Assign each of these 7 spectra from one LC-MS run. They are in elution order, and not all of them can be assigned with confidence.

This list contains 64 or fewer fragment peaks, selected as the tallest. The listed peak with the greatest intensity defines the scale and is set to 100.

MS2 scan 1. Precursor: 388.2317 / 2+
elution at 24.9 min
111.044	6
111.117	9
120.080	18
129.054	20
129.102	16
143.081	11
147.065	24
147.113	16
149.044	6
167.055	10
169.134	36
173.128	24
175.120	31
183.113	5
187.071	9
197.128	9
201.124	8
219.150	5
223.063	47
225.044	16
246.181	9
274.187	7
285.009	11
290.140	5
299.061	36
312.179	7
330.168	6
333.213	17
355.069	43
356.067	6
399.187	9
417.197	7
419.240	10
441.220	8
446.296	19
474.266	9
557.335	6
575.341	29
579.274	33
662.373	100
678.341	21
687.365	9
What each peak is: 147.113 y1; 246.181 y2; 333.213 y3; 446.296 y4; 575.341 y5; 662.373 y6; 201.124 b2; 330.168 b3; 129.102 y1-H2O; 557.335 y5-H2O; 183.113 b2-H2O; 173.128 a2; 417.197 SELS internal
What it could be:
1. LSELSVK [firm, 98%]
Intensity explained: 36% | Bonds covered: 6 of 6 | Precursor neutral mass: 774.449 Da

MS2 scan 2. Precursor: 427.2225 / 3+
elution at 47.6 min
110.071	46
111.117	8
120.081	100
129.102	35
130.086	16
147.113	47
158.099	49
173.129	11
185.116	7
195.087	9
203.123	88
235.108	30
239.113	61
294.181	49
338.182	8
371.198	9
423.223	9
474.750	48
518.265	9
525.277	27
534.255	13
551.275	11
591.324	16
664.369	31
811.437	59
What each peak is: 147.113 y1; 294.181 y2; 423.223 y3; 551.275 y4; 664.369 y5; 811.437 y6; 474.750 y7++; 525.277 y8++; 129.102 y1-H2O; 130.086 y1-NH3; 534.255 y4-NH3; 203.123 a2; 239.113 TH internal; 338.182 VTH internal; 110.071 Imm-H; 120.081 Imm-F
What it could be:
1. MVTHFIQEFK [firm, 99%]
Intensity explained: 81% | Bonds covered: 8 of 9 | Precursor neutral mass: 1278.646 Da

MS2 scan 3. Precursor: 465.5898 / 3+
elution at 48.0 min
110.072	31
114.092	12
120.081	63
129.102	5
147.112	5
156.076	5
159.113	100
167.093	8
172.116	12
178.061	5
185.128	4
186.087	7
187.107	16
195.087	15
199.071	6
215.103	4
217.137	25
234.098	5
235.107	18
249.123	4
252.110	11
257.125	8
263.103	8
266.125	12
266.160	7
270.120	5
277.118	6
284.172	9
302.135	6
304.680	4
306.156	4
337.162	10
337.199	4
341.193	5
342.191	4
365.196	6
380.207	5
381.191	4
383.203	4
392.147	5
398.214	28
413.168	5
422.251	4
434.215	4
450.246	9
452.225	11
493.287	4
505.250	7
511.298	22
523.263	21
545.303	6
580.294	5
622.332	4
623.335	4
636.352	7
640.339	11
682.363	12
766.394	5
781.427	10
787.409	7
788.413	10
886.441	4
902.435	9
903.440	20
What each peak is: 545.303 y4; 682.363 y5; 781.427 y6; 217.137 a2; 110.072 Imm-H
What it could be:
1. MIANALVHLQER [tentative, 45%]
Precursor neutral mass: 1393.748 Da

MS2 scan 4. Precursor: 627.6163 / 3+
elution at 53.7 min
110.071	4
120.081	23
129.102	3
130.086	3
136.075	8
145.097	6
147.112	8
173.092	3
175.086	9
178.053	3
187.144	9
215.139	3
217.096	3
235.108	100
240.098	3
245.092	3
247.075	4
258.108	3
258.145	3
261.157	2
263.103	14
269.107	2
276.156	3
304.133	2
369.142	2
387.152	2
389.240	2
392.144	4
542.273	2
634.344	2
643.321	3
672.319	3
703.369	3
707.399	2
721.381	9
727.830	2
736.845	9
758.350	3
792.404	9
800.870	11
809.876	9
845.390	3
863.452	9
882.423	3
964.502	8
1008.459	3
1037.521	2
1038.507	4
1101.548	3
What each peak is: 147.112 y1; 276.156 y2; 389.240 y3; 634.344 y6; 721.381 y7; 792.404 y8; 863.452 y9; 964.502 y10; 1101.548 y11; 809.876 y15++; 263.103 b2; 392.144 b3; 129.102 y1-H2O; 130.086 y1-NH3; 258.145 y2-H2O; 703.369 y7-H2O; 542.273 y11-H2O++; 672.319 y13-H2O++; 736.845 y14-NH3++; 800.870 y15-H2O++; 245.092 b2-H2O; 235.108 a2; 145.097 TA-CO internal; 173.092 TA internal; 240.098 EQ-H2O internal; 258.108 EQ internal; 269.107 MH internal; 369.142 EQE-H2O internal; 387.152 EQE internal; 110.071 Imm-H; 120.081 Imm-F
What it could be:
1. DFEQEMHTAASSSALEK [firm, 99%]
Intensity explained: 80% | Bonds covered: 11 of 16 | Precursor neutral mass: 1879.827 Da | Specificity: one end was not made by the enzyme

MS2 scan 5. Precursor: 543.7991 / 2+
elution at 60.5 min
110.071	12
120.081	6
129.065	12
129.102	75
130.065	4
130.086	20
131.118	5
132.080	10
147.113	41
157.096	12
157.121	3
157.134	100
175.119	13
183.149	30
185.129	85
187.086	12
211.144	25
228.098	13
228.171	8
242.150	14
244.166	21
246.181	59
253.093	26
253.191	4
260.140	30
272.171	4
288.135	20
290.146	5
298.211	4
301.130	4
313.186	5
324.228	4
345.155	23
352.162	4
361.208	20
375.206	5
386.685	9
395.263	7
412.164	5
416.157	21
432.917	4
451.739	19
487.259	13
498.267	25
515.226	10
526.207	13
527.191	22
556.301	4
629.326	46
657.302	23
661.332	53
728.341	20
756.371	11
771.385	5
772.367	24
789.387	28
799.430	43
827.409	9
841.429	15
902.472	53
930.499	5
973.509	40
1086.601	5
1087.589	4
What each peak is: 147.113 y1; 246.181 y2; 361.208 y3; 498.267 y4; 661.332 y5; 789.387 y6; 902.472 y7; 451.739 y7++; 973.509 y8; 487.259 y8++; 185.129 b2; 298.211 b3; 129.102 y1-H2O; 130.086 y1-NH3; 228.171 y2-H2O; 771.385 y6-H2O; 772.367 y6-NH3; 386.685 y6-NH3++; 157.134 a2; 1086.601 prec; 242.150 LQ internal; 253.093 HD internal; 301.130 YH internal; 313.186 ALQ internal; 352.162 HDV internal; 416.157 YHD internal; 515.226 YHDV internal; 110.071 Imm-H
What it could be:
1. IALQYHDVK [firm, 99%]
Intensity explained: 61% | Bonds covered: 8 of 8 | Precursor neutral mass: 1085.584 Da | Specificity: one end was not made by the enzyme

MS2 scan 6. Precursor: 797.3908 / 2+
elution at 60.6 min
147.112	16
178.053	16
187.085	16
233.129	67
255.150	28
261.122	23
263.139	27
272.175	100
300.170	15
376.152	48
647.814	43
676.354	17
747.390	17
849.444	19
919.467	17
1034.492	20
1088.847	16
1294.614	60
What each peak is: 147.112 y1; 676.354 y6; 747.390 y7; 919.467 y9; 1034.492 y10; 1294.614 y12; 647.814 y12++; 300.170 b2; 272.175 a2; 233.129 PY-CO internal; 261.122 PY internal; 376.152 PYD internal
What it could be:
1. WLPYDATASDVVEK [good, 90%]
Intensity explained: 79% | Bonds covered: 6 of 13 | Precursor neutral mass: 1592.767 Da

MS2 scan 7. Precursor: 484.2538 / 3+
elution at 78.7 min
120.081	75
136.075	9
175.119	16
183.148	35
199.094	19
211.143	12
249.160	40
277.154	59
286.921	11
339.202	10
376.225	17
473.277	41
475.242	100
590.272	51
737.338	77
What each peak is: 175.119 y1; 475.242 y3; 590.272 y4; 737.338 y5; 277.154 b2; 376.225 b3; 473.277 b4; 249.160 a2; 183.148 PL-CO internal; 211.143 PL internal; 339.202 PLQ internal; 120.081 Imm-F; 136.075 Imm-Y
What it could be:
1. IYVPLQFDWNR [firm, 99%]
Intensity explained: 95% | Bonds covered: 7 of 10 | Precursor neutral mass: 1449.740 Da | Specificity: one end was not made by the enzyme

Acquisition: The proteins packaged in purified particles of medusavirus, a large DNA virus from hot spring water that infects Acanthamoeba, were identified. A single shotgun proteomics run of the purified virions was acquired. Experimental condition: organism: Medusavirus; material: purified virus particles; extract: whole virion proteins, tryptic digest; genome: AP018495. The digestion used trypsin. The instrument used was Q Exactive Plus.